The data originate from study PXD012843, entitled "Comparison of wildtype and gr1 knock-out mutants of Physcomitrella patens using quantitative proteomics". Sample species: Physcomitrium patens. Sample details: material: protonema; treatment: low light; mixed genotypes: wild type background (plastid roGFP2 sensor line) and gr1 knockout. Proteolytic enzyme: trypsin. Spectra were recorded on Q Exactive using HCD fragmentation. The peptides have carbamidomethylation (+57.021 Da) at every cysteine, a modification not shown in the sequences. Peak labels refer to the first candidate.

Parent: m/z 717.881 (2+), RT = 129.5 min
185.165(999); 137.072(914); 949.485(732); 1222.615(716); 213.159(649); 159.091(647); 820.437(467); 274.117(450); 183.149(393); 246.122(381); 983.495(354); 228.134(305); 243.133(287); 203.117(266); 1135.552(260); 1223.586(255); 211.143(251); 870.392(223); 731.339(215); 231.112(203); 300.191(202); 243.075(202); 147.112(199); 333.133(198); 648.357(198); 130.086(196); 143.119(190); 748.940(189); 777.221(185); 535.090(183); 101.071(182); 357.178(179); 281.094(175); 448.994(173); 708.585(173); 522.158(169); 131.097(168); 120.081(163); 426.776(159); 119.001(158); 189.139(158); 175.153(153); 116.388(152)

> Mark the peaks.
y1 +K 147.112
y6 648.357
y8 +TA 820.437
y9 +E 949.485
y10 +W 1135.552
y11 +S 1222.615
b2 +VL 213.159
b3 +S 300.191
y1-NH3 130.086
a2 185.165
int(EI) 243.133
int(SW-CO) 246.122
int(SW) 274.117
immonium W 159.091

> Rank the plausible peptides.
VLSWETASTAEIK (prob. 0.99)

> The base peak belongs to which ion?
It is a2 at m/z 185.165: the first 2 residues (VL), charge 1+, minus CO.

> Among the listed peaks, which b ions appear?
b2 and b3.

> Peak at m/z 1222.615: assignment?
m/z 1222.615 is identified as y11, representing the last 11 residues (SWETASTAEIK), charge 1+.

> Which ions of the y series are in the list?
y1, y6, y8, y9, y10 and y11.